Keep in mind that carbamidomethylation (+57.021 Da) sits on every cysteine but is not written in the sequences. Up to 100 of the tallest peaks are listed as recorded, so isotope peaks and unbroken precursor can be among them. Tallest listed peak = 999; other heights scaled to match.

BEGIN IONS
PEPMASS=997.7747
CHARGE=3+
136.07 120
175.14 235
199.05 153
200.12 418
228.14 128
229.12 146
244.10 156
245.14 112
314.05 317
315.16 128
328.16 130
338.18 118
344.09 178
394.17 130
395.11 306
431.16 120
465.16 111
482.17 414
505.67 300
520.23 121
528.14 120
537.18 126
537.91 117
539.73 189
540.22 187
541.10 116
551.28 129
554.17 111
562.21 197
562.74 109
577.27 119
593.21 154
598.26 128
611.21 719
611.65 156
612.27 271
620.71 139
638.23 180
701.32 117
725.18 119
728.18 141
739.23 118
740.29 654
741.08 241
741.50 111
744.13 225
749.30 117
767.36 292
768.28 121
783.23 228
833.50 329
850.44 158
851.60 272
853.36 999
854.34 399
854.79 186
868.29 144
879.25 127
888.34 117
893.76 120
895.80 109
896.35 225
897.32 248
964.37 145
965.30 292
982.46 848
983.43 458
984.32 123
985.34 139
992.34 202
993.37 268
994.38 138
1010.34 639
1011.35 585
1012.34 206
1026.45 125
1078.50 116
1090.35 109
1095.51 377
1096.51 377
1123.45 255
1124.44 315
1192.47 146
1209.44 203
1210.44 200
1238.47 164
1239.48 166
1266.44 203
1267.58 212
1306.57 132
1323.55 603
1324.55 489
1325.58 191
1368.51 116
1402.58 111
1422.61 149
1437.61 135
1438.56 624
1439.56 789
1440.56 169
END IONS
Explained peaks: 175.14 [y1], 338.18 [y2], 395.11 [y3], 482.17 [y4], 611.21 [y5], 740.29 [y6], 853.36 [y7], 982.46 [y8], 1095.51 [y9], 1209.44 [y10], 1266.44 [y11], 1323.55 [y12], 1438.56 [y13], 1439.56 [y26++], 228.14 [b2], 537.18 [b5], 638.23 [b6], 767.36 [b7], 896.35 [b8], 1010.34 [b9], 505.67 [b9++], 1123.45 [b10], 562.21 [b10++], 1238.47 [b11], 465.16 [y4-NH3], 593.21 [y5-H2O], 964.37 [y8-H2O], 1078.50 [y9-NH3], 1192.47 [y10-NH3], 1306.57 [y12-NH3], 749.30 [b7-H2O], 879.25 [b8-NH3], 992.34 [b9-H2O], 993.37 [b9-NH3], 200.12 [a2], 394.17 [a4], 868.29 [a8 or y16-H2O++], 136.07 [immonium Y], 768.28 [b7 iso1], 854.34 [y7 iso1], 983.43 [y8 iso1], 994.38 [b9-NH3 iso1], 1324.55 [y12 iso1]
Best hit: NIGHDTEENLDESVDGGNLELEESGYR (0.99)
Molecular formula: C122H187N35O53
Calculated mass: 2990.3013 Da
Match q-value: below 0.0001
Protein: Transposase (Tery_3743, Q10Y78)
Taxon: Trichodesmium erythraeum
Order not shown by the fragments: G3-D5, E12-V14

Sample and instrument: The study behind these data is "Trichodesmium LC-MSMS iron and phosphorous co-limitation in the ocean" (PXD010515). The sample was obtained from Trichodesmium erythraeum IMS101. Sample details: strain: IMS101. enzyme=trypsin. The peptides were measured on Orbitrap Fusion. Low-resolution MS/MS; allow 0.5 m/z on fragment masses.